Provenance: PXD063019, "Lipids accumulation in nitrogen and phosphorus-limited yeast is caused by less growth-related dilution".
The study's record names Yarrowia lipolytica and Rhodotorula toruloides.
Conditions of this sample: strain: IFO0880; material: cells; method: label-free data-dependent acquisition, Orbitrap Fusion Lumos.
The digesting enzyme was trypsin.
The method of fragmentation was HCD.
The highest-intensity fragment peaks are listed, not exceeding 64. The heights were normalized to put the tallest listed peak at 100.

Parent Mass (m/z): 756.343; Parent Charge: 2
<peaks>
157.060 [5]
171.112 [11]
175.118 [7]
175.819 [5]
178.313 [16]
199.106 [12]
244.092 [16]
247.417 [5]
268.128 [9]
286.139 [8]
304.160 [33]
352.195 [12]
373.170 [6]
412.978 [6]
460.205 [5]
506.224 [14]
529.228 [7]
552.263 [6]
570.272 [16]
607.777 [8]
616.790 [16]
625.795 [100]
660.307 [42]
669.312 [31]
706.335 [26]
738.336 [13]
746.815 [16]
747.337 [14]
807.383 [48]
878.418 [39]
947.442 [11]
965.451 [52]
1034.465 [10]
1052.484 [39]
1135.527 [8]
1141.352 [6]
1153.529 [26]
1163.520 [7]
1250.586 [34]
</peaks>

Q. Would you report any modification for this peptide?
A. No.

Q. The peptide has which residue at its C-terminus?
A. Arginine, i.e. R.

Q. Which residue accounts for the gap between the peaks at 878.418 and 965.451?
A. The residue matching the gap of 87.033 is serine (S), residue mass 87.032.

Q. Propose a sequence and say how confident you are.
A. SSSPTSSATSLSDER
Est. probability: 0.99
Other contenders: none

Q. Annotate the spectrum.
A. 175.12 y(1) +R; 304.16 y(2) +E; 506.22 y(4) +SD; 706.34 y(6) +SL; 807.38 y(7) +T; 878.42 y(8) +A; 965.45 y(9) +S; 1052.48 y(10) +S; 1153.53 y(11) +T; 1250.59 y(12) +P; 625.80 y(12) 2+; 669.31 y(13) 2+ +S; 460.21 b(5); 947.44 y(9)-H2O; 1034.47 y(10)-H2O; 1135.53 y(11)-H2O; 616.79 y(12)-H2O 2+; 660.31 y(13)-H2O 2+; 157.06 b(2)-H2O; 244.09 b(3)-H2O; 529.23 b(6)-H2O; 747.34 parent-H2O 2+; 171.11 internal PT-CO; 199.11 internal PT; 268.13 internal SPT-H2O; 286.14 internal SPT; 373.17 internal SSPT